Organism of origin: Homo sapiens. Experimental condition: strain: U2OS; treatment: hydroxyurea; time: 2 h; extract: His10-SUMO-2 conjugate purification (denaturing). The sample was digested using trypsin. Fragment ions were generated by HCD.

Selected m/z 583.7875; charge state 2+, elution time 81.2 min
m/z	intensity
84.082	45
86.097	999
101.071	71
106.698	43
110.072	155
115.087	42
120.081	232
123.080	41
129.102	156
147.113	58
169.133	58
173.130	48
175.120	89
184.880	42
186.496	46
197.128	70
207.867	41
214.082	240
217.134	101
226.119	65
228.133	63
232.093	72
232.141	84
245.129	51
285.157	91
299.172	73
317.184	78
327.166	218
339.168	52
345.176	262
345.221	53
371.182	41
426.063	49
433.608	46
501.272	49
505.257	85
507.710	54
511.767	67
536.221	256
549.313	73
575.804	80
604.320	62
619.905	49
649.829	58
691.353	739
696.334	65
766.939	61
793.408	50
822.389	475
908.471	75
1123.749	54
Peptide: (+43.01)-TSLMSVC(+57.02)LGR 99%
Modified residues: carbamylation on the N-terminus and carbamidomethylation on C7; Theoretical neutral mass: 1165.5584 Da; Matched intensity: 57%; Bond coverage: 9 of 9; Protein: E3 ubiquitin-protein ligase Topors (TOPORS, Q9NS56); Residues: 1031-1040; Taxon: Homo sapiens; Residues the ladder does not order: none
Labelled peaks:
ion	m/z
y1	175.120
y2	232.141
y3	345.221
y4	505.257
y5	604.320
y6	691.353
y7	822.389
y9^2	511.767
b2	232.093
b3	345.176
b2-H2O	214.082
b3-H2O	327.166
a3	317.184
internal LM	245.129
imm(L/I)	86.097